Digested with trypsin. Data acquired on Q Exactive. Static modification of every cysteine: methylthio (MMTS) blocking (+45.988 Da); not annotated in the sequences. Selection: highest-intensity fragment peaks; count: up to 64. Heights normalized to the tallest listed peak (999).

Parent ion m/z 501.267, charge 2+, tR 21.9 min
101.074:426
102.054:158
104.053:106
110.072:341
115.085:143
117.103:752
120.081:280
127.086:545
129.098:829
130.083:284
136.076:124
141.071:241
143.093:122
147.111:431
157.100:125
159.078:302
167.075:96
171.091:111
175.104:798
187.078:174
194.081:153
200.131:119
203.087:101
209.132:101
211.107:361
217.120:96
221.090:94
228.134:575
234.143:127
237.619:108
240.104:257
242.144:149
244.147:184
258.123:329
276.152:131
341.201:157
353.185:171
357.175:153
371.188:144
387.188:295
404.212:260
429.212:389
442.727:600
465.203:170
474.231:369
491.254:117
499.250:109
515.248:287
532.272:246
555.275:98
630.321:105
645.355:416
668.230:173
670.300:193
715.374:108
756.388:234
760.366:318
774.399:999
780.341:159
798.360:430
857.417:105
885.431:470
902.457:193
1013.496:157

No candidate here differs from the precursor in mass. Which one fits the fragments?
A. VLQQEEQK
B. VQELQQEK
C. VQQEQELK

B; VQELQQEK.

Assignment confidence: 99%
Identified fragments:
- E immonium, 102.054
- y1, 147.111
- b2-NH3, 211.107
- b2, 228.134
- y4-NH3 2+, 258.123
- y2, 276.152
- b3, 357.175
- y3-NH3, 387.188
- y3, 404.212
- y7-H2O 2+, 442.727
- QELQ internal, 499.250
- y4-NH3, 515.248
- y4, 532.272
- y5, 645.355
- y6-H2O, 756.388
- y6, 774.399
- y7-NH3, 885.431
- y7, 902.457